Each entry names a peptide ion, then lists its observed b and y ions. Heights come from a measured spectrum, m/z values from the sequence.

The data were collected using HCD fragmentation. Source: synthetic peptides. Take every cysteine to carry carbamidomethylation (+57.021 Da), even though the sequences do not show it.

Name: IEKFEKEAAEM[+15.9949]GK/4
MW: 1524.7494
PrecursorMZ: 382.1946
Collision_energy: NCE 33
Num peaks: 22
147.113 350 y1
176.088 33 y3^2+
204.134 999 y2
243.134 216 b2
259.150 67 b6^3+
276.128 67 y5^2+
351.170 982 y3
428.548 50 y11^3+
440.216 300 y8^2+
452.742 17 b7^2+
480.212 433 y4
488.261 216 b8^2+
504.737 83 y9^2+
518.297 50 b4
523.779 17 b9^2+
551.249 516 y5
578.271 350 y10^2+
622.286 450 y6
642.319 33 y11^2+
647.340 33 b5
751.329 216 y7
879.424 83 y8

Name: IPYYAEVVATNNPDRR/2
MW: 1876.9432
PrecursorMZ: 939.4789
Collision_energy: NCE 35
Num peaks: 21
175.119 799 y1
211.144 350 b2
331.220 999 y2
374.207 250 b3
537.271 150 b4
543.300 100 y4
571.307 150 y10^2+
608.308 100 b5
671.347 100 y12^2+
737.350 200 b6
752.879 150 y13^2+
834.410 200 y14^2+
836.419 150 b7
882.937 999 y15^2+
935.487 50 b8
943.470 100 y8
1042.539 100 y9
1141.607 50 y10
1270.650 50 y11
1341.687 50 y12
1703.839 50 b15

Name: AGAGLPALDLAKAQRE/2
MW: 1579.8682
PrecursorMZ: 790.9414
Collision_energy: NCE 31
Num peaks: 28
129.066 20 b2
148.060 20 y1
200.103 20 b3
257.124 300 b4
304.162 20 y2
370.208 240 b5
432.220 30 y3
467.261 20 b6
503.257 100 y4
522.296 40 y9^2+
538.298 30 b7
557.814 30 y10^2+
606.341 999 y11^2+
631.352 80 y5
651.382 20 b8
662.883 50 y12^2+
691.394 60 y13^2+
702.389 80 y6
717.415 10 b15^2+
726.912 60 y14^2+
755.423 20 y15^2+
766.409 20 b9
815.473 130 y7
930.500 130 y8
1043.584 90 y9
1114.621 70 y10
1211.674 999 y11
1324.758 10 y12

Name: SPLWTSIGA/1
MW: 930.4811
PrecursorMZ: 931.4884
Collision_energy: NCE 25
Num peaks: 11
185.092 37 b2
298.176 426 b3
347.193 55 y4
448.240 111 y5
484.255 962 b4
585.303 999 b5
634.320 333 y6
672.335 629 b6
785.419 906 b7
842.441 296 b8
844.456 37 y8

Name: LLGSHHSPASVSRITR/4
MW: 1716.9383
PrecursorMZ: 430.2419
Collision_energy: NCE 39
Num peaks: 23
175.119 426 y1
227.175 53 b2
276.167 40 y2
389.251 80 y3
404.227 67 y11^3+
409.746 53 y7^2+
443.906 53 b13^3+
445.264 67 y8^2+
449.913 67 y12^3+
478.924 27 y13^3+
493.791 746 y9^2+
497.931 80 y14^3+
508.288 27 b5
535.625 40 y15^3+
537.307 999 y10^2+
587.304 40 b12^2+
605.836 599 y11^2+
632.384 27 y5
674.366 40 y12^2+
746.392 27 y14^2+
818.484 13 y7
986.574 93 y9
1073.606 40 y10

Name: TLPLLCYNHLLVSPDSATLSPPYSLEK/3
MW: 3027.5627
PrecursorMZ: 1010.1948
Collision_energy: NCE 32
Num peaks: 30
147.113 40 y1
215.139 100 b2
276.155 40 y2
312.192 40 b3
389.239 40 y3
417.224 50 y7^2+
425.276 20 b4
460.740 20 y8^2+
476.271 70 y4
646.840 40 y12^2+
736.388 120 y6
752.880 30 y14^2+
833.440 999 y7
902.472 20 y17^2+
920.472 450 y8
1027.544 20 y19^2+
1033.556 120 y9
1084.565 20 y20^2+
1112.556 40 b9
1134.604 170 y10
1205.641 50 y11
1225.640 80 b10
1292.673 110 y12
1338.724 90 b11
1407.700 40 y13
1437.792 90 b12
1504.753 80 y14
1524.824 30 b13
1591.785 60 y15
1690.853 20 y16

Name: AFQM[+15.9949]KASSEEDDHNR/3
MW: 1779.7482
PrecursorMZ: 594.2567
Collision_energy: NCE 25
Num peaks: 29
213.614 170 y3^2+
219.113 340 b2
271.128 190 y4^2+
289.162 140 y2
328.641 150 y5^2+
347.171 190 b3
393.162 210 y6^2+
426.221 160 y3
457.684 50 y7^2+
494.207 150 b4
498.726 40 b9^2+
501.200 150 y8^2+
541.248 130 y4
544.716 160 y9^2+
580.234 330 y10^2+
620.761 50 b11^2+
644.282 340 y11^2+
656.275 320 y5
678.275 40 b12^2+
693.339 60 b6
717.799 729 y12^2+
746.804 40 b13^2+
780.371 40 b7
781.829 999 y13^2+
785.317 220 y6
855.363 50 y14^2+
914.360 90 y7
996.445 50 b9
1001.392 100 y8

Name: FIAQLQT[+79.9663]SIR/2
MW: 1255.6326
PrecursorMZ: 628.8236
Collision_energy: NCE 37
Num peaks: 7
175.119 519 y1
261.160 999 b2
288.203 130 y2
332.197 180 b3
375.235 529 y3
797.392 400 y6
996.487 579 y8

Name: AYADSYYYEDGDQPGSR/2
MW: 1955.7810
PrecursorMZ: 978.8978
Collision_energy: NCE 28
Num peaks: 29
175.119 50 y1
235.108 420 b2
262.151 30 y2
306.145 140 b3
319.172 50 y3
416.225 859 y4
421.172 180 b4
508.204 170 b5
544.284 400 y5
659.311 60 y6
671.267 220 b6
716.332 390 y7
725.299 10 y12^2+
831.359 430 y8
834.330 140 b7
861.848 30 y15^2+
943.379 40 y16^2+
960.402 649 y9
997.394 50 b8
1123.465 999 y10
1126.436 30 b9
1241.463 20 b10
1286.528 889 y11
1413.512 20 b12
1449.592 230 y12
1536.624 120 y13
1541.570 20 b13
1651.651 70 y14
1722.688 30 y15